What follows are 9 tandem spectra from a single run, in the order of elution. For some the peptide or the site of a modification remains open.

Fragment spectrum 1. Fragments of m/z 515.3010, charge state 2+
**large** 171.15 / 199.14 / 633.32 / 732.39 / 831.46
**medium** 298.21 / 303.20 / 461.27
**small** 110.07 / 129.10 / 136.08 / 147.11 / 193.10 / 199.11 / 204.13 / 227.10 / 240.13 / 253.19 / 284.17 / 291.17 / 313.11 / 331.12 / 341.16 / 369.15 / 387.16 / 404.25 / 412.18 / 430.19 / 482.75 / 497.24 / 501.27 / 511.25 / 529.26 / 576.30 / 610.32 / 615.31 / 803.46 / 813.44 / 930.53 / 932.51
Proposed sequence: AILIGDSGVGK (0.90)
Chemical formula: C45H80N12O15
Precursor error: +0.8 ppm
Bonds covered: 4 of 10
Peak identities: y1 at 147.11 | y2 at 204.13 | y3 at 303.20 | y8 at 732.39 | b3 at 298.21 | y1-H2O at 129.10

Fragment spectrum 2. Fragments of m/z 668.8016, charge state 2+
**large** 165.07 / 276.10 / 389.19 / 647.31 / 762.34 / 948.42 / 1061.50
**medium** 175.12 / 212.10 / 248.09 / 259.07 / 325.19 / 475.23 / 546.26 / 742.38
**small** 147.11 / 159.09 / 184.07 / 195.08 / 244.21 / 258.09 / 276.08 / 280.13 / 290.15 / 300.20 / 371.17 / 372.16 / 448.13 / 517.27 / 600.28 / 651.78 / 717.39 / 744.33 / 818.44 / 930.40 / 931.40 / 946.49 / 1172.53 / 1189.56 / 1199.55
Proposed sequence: M(+15.99)QLWDTAGQDR (0.99)
Chemical formula: C55H85N17O20S
Precursor error: +0.7 ppm
Bonds covered: 9 of 10
Peak identities: y1 at 175.12 | y2 at 290.15 | y4 at 475.23 | y5 at 546.26 | y6 at 647.31 | y7 at 762.34 | y8 at 948.42 | y9 at 1061.50 | y10 at 1189.56 | b2 at 276.10 | b3 at 389.19 | y7-H2O at 744.33 | y8-H2O at 930.40 | y8-NH3 at 931.40 | y10-NH3 at 1172.53 | b2-CH4SO at 212.10 | b2-H2O at 258.09 | b2-NH3 at 259.07 | b3-CH4SO at 325.19 | b3-H2O at 371.17 | b3-NH3 at 372.16 | imm. W at 159.09

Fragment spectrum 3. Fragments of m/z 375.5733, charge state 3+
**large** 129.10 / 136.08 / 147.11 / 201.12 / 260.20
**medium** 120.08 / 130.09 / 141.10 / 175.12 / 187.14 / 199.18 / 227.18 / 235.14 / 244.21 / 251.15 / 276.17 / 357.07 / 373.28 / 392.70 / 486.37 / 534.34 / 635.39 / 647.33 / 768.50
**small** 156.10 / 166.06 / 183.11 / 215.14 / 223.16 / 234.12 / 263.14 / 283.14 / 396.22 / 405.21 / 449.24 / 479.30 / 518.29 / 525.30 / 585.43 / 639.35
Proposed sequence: DLKPANLLLK (0.99)
Chemical formula: C52H93N13O14
Precursor error: +1.4 ppm
Bonds covered: 6 of 9
Peak identities: y1 at 147.11 | y2 at 260.20 | y3 at 373.28 | y3++ at 187.14 | y4 at 486.37 | y7 at 768.50 | b5 at 525.30 | b6 at 639.35 | y1-H2O at 129.10 | y1-NH3 at 130.09 | a2 at 201.12 | int. PAN at 283.14 | int. PANL at 396.22

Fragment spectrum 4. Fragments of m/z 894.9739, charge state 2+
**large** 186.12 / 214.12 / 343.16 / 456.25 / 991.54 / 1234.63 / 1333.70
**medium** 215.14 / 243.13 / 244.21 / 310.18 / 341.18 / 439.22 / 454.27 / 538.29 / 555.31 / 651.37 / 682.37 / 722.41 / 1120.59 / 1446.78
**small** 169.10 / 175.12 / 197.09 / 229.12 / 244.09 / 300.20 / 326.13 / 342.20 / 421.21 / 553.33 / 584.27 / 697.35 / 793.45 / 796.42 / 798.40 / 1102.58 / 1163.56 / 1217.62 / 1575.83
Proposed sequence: NVELVNEPTAAIVEYK (0.99)
Chemical formula: C80H129N19O27
Precursor error: +1.5 ppm
Bonds covered: 12 of 15
Peak identities: y2 at 310.18 | y3 at 439.22 | y4 at 538.29 | y5 at 651.37 | y6 at 722.41 | y7 at 793.45 | y9 at 991.54 | y10 at 1120.59 | y11 at 1234.63 | y12 at 1333.70 | y13 at 1446.78 | y14 at 1575.83 | b2 at 214.12 | b3 at 343.16 | b4 at 456.25 | b5 at 555.31 | b7 at 798.40 | y3-H2O at 421.21 | y10-H2O at 1102.58 | y11-NH3 at 1217.62 | b2-NH3 at 197.09 | b3-NH3 at 326.13 | a2 at 186.12 | int. EL-CO at 215.14 | int. VE at 229.12 | int. EL at 243.13 | int. NE at 244.09 | int. PTAA at 341.18 | int. VEL at 342.20 | int. PTAAI at 454.27 | int. PTAAIV at 553.33

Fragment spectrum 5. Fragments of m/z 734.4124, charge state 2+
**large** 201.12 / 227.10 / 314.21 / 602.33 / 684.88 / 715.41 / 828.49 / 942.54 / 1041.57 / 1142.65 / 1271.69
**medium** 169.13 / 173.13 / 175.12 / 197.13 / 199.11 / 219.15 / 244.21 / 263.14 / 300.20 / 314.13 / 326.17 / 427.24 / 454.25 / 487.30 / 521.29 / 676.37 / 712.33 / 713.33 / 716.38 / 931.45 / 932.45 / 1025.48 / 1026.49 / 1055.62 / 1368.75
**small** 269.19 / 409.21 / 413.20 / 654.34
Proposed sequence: VPESLNLIDQLAR (0.99)
Chemical formula: C64H110N18O21
Precursor error: +0.6 ppm
Bonds covered: 10 of 12
Peak identities: y1 at 175.12 | y4 at 487.30 | y5 at 602.33 | y6 at 715.41 | y7 at 828.49 | y8 at 942.54 | y9 at 1055.62 | y10 at 1142.65 | y11 at 1271.69 | y12 at 1368.75 | y12++ at 684.88 | b2 at 197.13 | b3 at 326.17 | b4 at 413.20 | y12-NH3++ at 676.37 | a2 at 169.13 | int. SL-CO at 173.13 | int. PE-CO at 199.11 | int. SL at 201.12 | int. PE at 227.10 | int. PES at 314.13 | int. PESLNL at 654.34

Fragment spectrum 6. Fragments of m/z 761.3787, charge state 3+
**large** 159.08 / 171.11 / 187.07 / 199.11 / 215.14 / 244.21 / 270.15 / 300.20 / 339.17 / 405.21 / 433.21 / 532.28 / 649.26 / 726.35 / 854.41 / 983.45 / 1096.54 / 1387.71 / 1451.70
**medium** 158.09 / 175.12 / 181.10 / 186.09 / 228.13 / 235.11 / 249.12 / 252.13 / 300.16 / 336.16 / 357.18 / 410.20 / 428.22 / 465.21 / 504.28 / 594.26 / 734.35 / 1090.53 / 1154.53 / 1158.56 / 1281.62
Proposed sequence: GEIPTAYVPTVFENFSHVM(+15.99)K (0.60)
Peak identities: y9 at 1154.53 | y12 at 1451.70 | y12++ at 726.35 | b2 at 187.07 | b3 at 300.16 | y9-CH4SO at 1090.53 | y12-CH4SO at 1387.71 | a2 at 159.08

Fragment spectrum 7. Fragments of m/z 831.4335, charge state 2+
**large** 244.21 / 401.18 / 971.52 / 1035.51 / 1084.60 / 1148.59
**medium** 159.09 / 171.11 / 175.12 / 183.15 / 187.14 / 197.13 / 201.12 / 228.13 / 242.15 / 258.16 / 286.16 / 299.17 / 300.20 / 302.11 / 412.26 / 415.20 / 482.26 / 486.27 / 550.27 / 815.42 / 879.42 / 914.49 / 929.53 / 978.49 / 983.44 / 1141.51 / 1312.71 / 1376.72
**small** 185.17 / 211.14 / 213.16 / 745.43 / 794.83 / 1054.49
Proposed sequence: VWDILGVESLEVM(+15.99)R (0.99)
Chemical formula: C74H120N18O23S
Precursor error: +1.8 ppm
Bonds covered: 8 of 13
Peak identities: y1 at 175.12 | y4 at 550.27 | y7 at 879.42 | y8 at 978.49 | y9 at 1035.51 | y10 at 1148.59 | y12 at 1376.72 | b2 at 286.16 | b3 at 401.18 | y7-CH4SO at 815.42 | y8-CH4SO at 914.49 | y9-CH4SO at 971.52 | y10-CH4SO at 1084.60 | y12-CH4SO at 1312.71 | a2 at 258.16 | int. WDI at 415.20 | imm. W at 159.09
Another precursor seems to contribute: QAVIIGYFSDASVSAGQNSDATYK (3+, m/z 831.40): b3 at 299.17 | b4 at 412.26 | y4 at 482.26 | b7 at 745.43 | y9 at 983.44 | y11 at 1141.51

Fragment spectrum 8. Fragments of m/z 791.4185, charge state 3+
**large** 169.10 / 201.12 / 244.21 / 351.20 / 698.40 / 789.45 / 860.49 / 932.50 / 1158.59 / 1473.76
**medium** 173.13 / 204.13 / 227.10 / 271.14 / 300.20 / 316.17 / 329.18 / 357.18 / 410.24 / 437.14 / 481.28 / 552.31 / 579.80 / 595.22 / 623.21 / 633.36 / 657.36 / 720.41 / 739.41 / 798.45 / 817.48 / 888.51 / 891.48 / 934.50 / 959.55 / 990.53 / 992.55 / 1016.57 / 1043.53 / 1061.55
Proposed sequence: ISFPAIQAAPAFPESFPHLFGK (0.90)
Chemical formula: C116H166N26O28
Precursor error: -1.2 ppm
Bonds covered: 8 of 21
Peak identities: y2 at 204.13 | y3 at 351.20 | y6 at 698.40 | y8 at 932.50 | y9 at 1061.55 | y10 at 1158.59 | y10++ at 579.80 | y13 at 1473.76 | b2 at 201.12 | y9-H2O at 1043.53 | b7-H2O at 739.41 | a2 at 173.13 | int. QAA at 271.14 | int. FPA at 316.17 | int. PAIQ at 410.24 | int. PAIQA at 481.28 | int. PAIQAA at 552.31
Another precursor seems to contribute: SINPDEAVAYGAAVQAAILTGTGGK (3+, m/z 792.08): y7 at 633.36 | y9 at 817.48 | y10 at 888.51 | y11 at 1016.57

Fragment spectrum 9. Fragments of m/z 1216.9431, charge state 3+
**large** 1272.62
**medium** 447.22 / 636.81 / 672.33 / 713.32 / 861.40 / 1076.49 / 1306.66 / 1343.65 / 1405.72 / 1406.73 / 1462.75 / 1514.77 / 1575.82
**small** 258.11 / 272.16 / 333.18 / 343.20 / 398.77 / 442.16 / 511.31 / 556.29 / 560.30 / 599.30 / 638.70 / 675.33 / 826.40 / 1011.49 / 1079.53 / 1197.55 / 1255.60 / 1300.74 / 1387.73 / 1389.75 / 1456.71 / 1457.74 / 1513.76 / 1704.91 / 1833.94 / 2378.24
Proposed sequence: EVADLATEIHNLVGIQESDTGLAPVSQWDLNADK (0.90)
Chemical formula: C158H250N42O57
Precursor error: +3.3 ppm
Bonds covered: 15 of 33
Peak identities: y3 at 333.18 | y4 at 447.22 | y5 at 560.30 | y6 at 675.33 | y7 at 861.40 | y9 at 1076.49 | y11 at 1272.62 | y11++ at 636.81 | y12 at 1343.65 | y12++ at 672.33 | y14 at 1513.76 | b6 at 599.30 | b10 at 1079.53 | b12 at 1306.66 | b13 at 1405.72 | b14 at 1462.75 | b15 at 1575.82 | y11-NH3 at 1255.60 | b13-H2O at 1387.73 | a3 at 272.16 | int. QE at 258.11 | int. TGLA at 343.20 | int. PVSQWD at 713.32 | b13 M+1 at 1406.73 | y14 M+1 at 1514.77

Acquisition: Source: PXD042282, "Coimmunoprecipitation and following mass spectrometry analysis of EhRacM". The sample was obtained from Entamoeba histolytica HM-1:IMSS. The study asks which proteins bind the Rho small GTPase EhRacM, a negative regulator of macropinocytosis in Entamoeba histolytica. HA-tagged EhRacM and an empty HA vector (mock) were expressed in trophozoites, crosslinked, and immunoprecipitated with anti-HA. Three independent co-IP pairs were analysed by shotgun proteomics. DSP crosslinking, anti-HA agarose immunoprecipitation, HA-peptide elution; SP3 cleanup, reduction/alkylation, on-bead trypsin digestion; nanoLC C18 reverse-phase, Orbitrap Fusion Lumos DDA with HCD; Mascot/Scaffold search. Conditions of this sample: strain: HM-1:IMSS; material: trophozoites; genotype: HA-EhRacM overexpression; treatment: DSP crosslinking; medium: BIS medium; extract: anti-HA co-immunoprecipitation eluate. Digestion was done with trypsin. MS/MS acquired on Orbitrap Fusion Lumos.